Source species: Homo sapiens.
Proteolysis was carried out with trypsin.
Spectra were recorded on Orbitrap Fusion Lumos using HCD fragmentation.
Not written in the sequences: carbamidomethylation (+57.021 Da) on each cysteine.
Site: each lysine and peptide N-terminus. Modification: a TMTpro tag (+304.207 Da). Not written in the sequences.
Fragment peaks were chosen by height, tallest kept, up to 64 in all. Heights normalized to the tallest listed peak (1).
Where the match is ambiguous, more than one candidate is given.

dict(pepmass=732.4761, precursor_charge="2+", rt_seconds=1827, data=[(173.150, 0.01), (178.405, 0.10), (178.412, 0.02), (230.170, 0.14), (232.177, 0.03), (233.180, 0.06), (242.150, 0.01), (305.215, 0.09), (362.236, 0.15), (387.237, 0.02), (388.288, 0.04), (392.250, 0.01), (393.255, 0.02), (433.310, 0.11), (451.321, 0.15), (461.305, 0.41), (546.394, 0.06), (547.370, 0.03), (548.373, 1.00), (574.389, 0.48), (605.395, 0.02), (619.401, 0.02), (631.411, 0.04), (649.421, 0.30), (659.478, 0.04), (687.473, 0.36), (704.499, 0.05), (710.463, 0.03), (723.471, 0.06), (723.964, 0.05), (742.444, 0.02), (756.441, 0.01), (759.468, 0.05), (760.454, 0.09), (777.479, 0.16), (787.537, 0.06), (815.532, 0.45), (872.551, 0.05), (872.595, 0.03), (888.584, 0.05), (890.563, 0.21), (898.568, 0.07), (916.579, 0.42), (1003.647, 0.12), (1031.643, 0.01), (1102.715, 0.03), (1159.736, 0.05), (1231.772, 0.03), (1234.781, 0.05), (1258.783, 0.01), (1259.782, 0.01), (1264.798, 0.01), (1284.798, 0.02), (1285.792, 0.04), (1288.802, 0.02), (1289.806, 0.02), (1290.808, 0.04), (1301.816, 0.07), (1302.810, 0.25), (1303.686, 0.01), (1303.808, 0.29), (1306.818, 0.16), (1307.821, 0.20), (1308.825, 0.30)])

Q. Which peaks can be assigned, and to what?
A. 548.373 is y2+, 574.389 is b3+, 815.532 is b5+, 916.579 is b6+, 461.305 is b2+, 687.473 is b4+, 649.421 is y3+, 890.563 is y5+, 777.479 is y4+, 362.236 is b1+, 451.321 is y1+, 1003.647 is y6+, 433.310 is a2+, 760.454 is y4-NH3+, 305.215 is intact tag, 898.568 is b6-H2O+, 723.471 is precursor-H2O++, 546.394 is a3+, 787.537 is a5+, 872.551 is y5-H2O+, 888.584 is a6+, 723.964 is precursor-NH3++, 759.468 is y4-H2O+, 631.411 is y3-H2O+, 659.478 is a4+, 1102.715 is y7+, 242.150 is internal LQ

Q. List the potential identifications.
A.
1) GVILQTPK (prob. 0.99)

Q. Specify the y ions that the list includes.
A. y1, y2, y3, y4, y5, y6 and y7.

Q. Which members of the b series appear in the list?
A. b1, b2, b3, b4, b5 and b6.